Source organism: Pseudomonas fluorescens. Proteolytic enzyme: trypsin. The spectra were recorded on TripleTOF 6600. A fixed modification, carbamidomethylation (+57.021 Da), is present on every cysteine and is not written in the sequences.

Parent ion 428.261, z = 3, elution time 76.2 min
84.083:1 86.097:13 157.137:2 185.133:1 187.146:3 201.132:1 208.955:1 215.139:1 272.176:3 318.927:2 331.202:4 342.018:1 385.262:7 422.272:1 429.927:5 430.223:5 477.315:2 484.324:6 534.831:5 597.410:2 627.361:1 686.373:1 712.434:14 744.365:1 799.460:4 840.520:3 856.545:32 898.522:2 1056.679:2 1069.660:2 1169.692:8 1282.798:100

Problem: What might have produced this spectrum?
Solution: LTDLKDLVLPR 0.99

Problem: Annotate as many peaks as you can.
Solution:
- y6, 712.434
- immonium L/I, 86.097
- y10, 1169.692
- y3, 385.262
- y4, 484.324
- y9++, 534.831
- b7, 799.460
- y7, 840.520
- y2, 272.176
- a2, 187.146
- y5, 597.410
- b8, 898.522
- y8++, 477.315
- b6, 686.373
- b2, 215.139

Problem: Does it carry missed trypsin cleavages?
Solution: 1 in total, after K5.

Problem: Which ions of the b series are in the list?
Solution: b2, b6, b7 and b8.

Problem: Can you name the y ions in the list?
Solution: y2, y3, y4, y5, y6, y7, y8, y9 and y10.